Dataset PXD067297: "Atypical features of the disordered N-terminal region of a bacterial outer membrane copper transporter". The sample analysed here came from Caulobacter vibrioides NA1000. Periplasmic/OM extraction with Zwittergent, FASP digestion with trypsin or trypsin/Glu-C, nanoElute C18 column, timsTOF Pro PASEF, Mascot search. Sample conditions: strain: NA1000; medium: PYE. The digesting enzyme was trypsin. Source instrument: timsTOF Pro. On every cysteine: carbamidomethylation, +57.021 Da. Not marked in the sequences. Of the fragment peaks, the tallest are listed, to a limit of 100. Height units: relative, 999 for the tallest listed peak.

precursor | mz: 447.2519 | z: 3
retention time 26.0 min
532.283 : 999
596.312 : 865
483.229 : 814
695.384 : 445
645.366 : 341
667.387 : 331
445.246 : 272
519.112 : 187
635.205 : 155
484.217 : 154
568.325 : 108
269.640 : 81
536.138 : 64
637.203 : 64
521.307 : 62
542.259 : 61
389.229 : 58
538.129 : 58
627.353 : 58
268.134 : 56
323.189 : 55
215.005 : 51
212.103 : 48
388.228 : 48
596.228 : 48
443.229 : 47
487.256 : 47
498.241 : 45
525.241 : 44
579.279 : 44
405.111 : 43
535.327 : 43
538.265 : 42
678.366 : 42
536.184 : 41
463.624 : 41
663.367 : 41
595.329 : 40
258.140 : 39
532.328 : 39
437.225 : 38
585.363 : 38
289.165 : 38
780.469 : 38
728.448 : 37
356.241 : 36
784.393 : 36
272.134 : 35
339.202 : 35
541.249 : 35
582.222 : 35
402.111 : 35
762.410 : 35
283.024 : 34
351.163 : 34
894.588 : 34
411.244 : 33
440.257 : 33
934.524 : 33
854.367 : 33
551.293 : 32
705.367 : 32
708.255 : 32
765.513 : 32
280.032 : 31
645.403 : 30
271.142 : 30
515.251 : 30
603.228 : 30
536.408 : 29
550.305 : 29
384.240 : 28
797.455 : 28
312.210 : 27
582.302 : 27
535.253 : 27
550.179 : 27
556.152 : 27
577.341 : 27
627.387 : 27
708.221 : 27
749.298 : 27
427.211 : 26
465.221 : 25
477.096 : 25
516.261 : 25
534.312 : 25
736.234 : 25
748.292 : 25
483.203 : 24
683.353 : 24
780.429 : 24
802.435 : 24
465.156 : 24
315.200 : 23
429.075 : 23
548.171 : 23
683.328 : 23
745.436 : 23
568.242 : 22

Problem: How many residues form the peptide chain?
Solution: A total of 13 residues.

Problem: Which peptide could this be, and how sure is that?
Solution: GGRPDLVLSGVNR - 99%

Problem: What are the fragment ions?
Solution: 272.134 y2-NH3 | 289.165 y2 | 323.189 y6++ | 388.228 y3 | 445.246 y4 | 465.221 b5-H2O | 483.229 b5 | 515.251 y5-NH3 | 532.283 y5 | 579.279 b6-NH3 | 596.312 b6 | 627.353 y6-H2O | 645.366 y6 | 667.387 a7 | 678.366 b7-NH3 | 695.384 b7 | 934.524 b10-H2O

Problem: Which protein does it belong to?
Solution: 5'-nucleotidase SurE (surE, B8GX52), residues 82 to 94.

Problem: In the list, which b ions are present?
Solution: b5, b6 and b7.

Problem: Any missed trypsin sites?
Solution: Zero missed sites.